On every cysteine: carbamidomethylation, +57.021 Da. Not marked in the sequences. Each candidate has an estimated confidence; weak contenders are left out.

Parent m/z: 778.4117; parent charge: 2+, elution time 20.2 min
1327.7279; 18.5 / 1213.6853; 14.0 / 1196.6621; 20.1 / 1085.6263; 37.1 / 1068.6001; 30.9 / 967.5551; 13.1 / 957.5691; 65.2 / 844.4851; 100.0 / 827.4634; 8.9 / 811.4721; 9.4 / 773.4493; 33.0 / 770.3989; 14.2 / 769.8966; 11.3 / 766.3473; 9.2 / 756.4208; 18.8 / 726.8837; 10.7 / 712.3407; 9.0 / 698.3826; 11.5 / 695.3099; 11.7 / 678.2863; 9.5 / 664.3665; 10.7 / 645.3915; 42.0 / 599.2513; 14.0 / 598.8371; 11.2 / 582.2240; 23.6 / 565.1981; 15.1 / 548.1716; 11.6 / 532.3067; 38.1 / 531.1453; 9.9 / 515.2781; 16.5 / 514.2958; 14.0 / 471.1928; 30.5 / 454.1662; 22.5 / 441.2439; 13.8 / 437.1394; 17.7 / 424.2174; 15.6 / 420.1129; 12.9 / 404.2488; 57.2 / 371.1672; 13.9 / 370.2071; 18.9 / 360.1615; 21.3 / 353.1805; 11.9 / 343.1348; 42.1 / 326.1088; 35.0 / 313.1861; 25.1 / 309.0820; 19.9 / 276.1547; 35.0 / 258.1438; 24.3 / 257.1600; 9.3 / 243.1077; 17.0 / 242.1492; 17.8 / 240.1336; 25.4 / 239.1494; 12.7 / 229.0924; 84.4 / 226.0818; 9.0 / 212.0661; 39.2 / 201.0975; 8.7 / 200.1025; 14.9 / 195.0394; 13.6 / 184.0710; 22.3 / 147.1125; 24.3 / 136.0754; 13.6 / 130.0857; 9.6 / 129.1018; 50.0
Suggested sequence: NNNQQLAQLQKEK
Estimated confidence: almost certain, 99%
Chemical formula: C64H110N22O23
Protein: Nck-associated protein 1 (NCKAP1, Q9Y2A7)
Residues: 71-83
Species: Homo sapiens
Ions assigned:
- 844.4851: y7
- 229.0924: b2
- 957.5691: y8
- 404.2488: y3
- 129.1018: y1-H2O
- 343.1348: b3
- 645.3915: y5
- 212.0661: b2-NH3
- 532.3067: y4
- 1085.6263: y9
- 276.1547: y2
- 326.1088: b3-NH3
- 773.4493: y6
- 1068.6001: y9-NH3
- 471.1928: b4
- 313.1861: int QLA
- 258.1438: y2-H2O
- 147.1125: y1
- 582.2240: b5-NH3
- 454.1662: b4-NH3
- 1196.6621: y10-NH3
- 370.2071: int QQL
- 756.4208: y6-NH3
- 1327.7279: y11
- 242.1492: int QL
- 243.1077: int NQ
- 515.2781: y4-NH3
- 200.1025: int AQ
- 770.3989: prec-NH3²⁺ M+1
- 599.2513: b5
- 514.2958: y4-H2O
- 1213.6853: y10
- 371.1672: int NQQ
- 441.2439: int QQLA
- 695.3099: b6-NH3
- 769.8966: prec-NH3²⁺
- 598.8371: y10-NH3²⁺
- 664.3665: y11²⁺
- 130.0857: y1-NH3
- 257.1600: int QK
- 766.3473: b7-NH3
- 712.3407: b6
- 827.4634: y7-NH3
- 201.0975: a2

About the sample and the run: The sample analysed here came from Homo sapiens. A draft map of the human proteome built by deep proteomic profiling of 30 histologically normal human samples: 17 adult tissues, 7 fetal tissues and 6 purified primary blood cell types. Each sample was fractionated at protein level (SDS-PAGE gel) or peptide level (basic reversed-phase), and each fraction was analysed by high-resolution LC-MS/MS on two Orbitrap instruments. For digestion, trypsin was used. Fragmentation = HCD.